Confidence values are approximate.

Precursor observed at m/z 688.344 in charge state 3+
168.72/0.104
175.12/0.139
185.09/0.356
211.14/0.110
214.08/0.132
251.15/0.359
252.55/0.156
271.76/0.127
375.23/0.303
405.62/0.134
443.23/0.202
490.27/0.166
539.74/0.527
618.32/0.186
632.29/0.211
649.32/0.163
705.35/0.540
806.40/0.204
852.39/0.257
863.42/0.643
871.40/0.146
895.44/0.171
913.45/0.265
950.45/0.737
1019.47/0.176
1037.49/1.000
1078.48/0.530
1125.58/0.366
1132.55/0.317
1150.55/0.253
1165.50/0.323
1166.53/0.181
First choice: FKHGENSLLSSGTSQDSLR (near certain)
Theoretical neutral mass: 2062.0079 Da
Cleavages seen: 10 of 18
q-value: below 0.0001
Species: Saccharomyces cerevisiae
Order not shown by the fragments: F1-L8, S17-L18
Peak annotations: y1 (175.12), y3 (375.23), y4 (490.27), y5 (618.32), y6 (705.35), y7 (806.40), y8 (863.42), b8-H2O (895.44), b8 (913.45), y9 (950.45), y10-H2O (1019.47), y10 (1037.49), y11-H2O (1132.55), y11 (1150.55)

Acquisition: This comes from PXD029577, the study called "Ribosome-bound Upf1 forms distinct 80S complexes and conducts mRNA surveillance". The origin of the sample is Saccharomyces cerevisiae. Conditions of this sample: method: Orbitrap Fusion Lumos, C-terminal FLAG tag dataset. enzyme=trypsin.